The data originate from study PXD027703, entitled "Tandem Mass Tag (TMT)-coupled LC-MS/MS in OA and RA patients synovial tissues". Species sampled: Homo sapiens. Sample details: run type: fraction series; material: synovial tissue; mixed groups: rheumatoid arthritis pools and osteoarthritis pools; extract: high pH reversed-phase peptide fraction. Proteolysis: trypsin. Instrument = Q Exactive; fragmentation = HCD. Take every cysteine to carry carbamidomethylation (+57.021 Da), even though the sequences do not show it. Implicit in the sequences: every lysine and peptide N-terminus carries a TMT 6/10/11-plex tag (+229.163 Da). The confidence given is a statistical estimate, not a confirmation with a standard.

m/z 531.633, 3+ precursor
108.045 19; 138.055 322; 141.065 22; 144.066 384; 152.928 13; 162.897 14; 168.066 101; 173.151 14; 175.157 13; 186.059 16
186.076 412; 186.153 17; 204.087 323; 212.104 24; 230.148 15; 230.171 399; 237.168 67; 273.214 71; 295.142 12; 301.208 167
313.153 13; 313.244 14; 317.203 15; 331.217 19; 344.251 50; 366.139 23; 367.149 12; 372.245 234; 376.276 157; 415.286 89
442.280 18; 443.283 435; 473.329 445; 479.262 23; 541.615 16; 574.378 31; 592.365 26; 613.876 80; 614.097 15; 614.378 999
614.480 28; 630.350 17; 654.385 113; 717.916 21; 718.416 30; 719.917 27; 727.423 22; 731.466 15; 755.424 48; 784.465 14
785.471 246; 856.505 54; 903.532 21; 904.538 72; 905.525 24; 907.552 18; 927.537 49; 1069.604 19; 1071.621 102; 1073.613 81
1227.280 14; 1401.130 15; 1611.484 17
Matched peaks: {"ox HexNAc fragment": 138.055, "ox HexNAc fragment": 144.066, "ox HexNAc-2H2O": 168.066, "ox HexNAc-H2O": 186.076, "ox HexNAc": 204.087, "int PN": 212.104, "intact tag": 230.171, "y2^2": 237.168, "a1": 273.214, "int PNT-H2O": 295.142, "b1": 301.208, "int PNT": 313.153, "a2": 344.251, "ox HexHexNAc": 366.139, "b2": 372.245, "y1": 376.276, "a3": 415.286, "b3": 443.283, "y2": 473.329, "y3": 574.378, "Y0^2": 614.378, "b5": 654.385, "b6": 755.424, "y5": 785.471, "y6": 856.505}
Suggested sequence: AAAPNT(O-HexNAc1Hex1)PK
Confidence: 90%
Could also be: none
Modifications: O-linked sugar of composition HexNAc1Hex1 on T6
Chemical formula: C63[13C]8H119N13[15N]2O25
Matched intensity: 84%
Bonds covered: 6 of 7
Source protein: Proteoglycan 4 (PRG4, Q92954)
Residues: 671-678